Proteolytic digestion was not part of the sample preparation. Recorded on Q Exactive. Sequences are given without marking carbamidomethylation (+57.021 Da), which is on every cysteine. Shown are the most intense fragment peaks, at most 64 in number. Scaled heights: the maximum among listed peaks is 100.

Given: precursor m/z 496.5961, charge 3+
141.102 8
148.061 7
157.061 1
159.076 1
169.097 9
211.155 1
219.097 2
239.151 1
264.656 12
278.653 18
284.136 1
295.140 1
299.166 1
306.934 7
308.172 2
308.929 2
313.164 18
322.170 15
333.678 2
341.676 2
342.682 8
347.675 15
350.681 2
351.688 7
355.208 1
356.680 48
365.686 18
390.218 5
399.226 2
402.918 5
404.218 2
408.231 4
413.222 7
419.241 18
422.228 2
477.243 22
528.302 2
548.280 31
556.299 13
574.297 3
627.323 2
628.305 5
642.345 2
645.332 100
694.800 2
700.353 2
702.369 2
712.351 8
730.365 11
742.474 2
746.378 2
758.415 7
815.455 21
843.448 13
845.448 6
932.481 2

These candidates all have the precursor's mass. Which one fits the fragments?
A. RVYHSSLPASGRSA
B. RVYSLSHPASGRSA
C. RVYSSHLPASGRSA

The answer is A. Compare the matched b and y ions: 14 for A, 6 for B and 9 for C.

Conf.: 0.99
Marked peaks: [(141.102, "internal-PA-CO"), (159.076, "y2-H2O"), (169.097, "internal-PA"), (239.151, "b2-NH3"), (278.653, "b4^2"), (313.164, "b5-H2O^2"), (322.170, "b5^2"), (356.680, "b6-H2O^2"), (365.686, "b6^2"), (413.222, "b7-H2O^2"), (419.241, "b3"), (422.228, "b7^2"), (477.243, "y5"), (528.302, "a4"), (548.280, "y6"), (556.299, "b4"), (627.323, "y7-H2O"), (628.305, "y7-NH3"), (645.332, "y7"), (702.369, "a6"), (712.351, "b6-H2O"), (730.365, "b6"), (758.415, "y8"), (815.455, "a7"), (843.448, "b7"), (845.448, "y9"), (932.481, "y10")]